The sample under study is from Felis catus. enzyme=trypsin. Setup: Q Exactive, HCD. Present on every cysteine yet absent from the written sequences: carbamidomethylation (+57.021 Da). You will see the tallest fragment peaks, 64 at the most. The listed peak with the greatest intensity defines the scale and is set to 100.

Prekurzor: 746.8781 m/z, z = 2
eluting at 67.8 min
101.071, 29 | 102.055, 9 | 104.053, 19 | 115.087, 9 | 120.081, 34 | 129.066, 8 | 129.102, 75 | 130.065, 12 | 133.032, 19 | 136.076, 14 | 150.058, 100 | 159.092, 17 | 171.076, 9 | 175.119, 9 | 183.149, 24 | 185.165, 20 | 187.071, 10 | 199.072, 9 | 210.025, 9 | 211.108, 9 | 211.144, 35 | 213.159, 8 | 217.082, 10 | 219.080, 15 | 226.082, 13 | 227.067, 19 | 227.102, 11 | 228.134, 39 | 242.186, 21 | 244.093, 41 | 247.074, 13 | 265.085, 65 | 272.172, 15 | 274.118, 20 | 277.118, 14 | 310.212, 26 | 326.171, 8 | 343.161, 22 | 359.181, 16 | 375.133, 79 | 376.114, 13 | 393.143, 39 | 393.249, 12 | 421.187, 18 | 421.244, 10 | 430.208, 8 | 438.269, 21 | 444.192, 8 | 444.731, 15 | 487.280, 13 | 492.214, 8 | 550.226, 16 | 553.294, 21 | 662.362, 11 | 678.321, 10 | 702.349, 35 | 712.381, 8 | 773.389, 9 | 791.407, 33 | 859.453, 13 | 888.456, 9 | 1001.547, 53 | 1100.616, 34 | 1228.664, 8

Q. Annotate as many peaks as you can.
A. 150.058: y1; 265.085: y2; 393.143: y3; 492.214: y4; 702.349: y6; 242.186: b2; 662.362: b5; 791.407: b6; 888.456: b7; 444.731: b7++; 1001.547: b8; 1100.616: b9; 1228.664: b10; 247.074: y2-H2O; 375.133: y3-H2O; 376.114: y3-NH3; 773.389: b6-H2O; 183.149: internal-PL-CO; 185.165: internal-LV-CO; 211.144: internal-PL; 213.159: internal-LV; 227.102: internal-EP; 228.134: internal-VQ; 244.093: internal-QD; 274.118: internal-SW; 277.118: internal-FE; 310.212: internal-PLV; 343.161: internal-VQD; 421.187: internal-SWF; 438.269: internal-PLVQ; 550.226: internal-SWFE; 553.294: internal-PLVQD; 101.071: imm(Q); 102.055: imm(E); 104.053: imm(M); 120.081: imm(F); 159.092: imm(W)

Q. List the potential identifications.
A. LKSWFEPLVQDM, near certain, 99%

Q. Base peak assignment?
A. The ion y1 gives the peak at m/z 150.058; it corresponds to the last residue (M), charge 1+.

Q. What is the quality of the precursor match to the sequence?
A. Calc. m/z 746.8789, error -1.0 ppm.

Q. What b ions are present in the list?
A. b2, b5, b6, b7, b8, b9 and b10.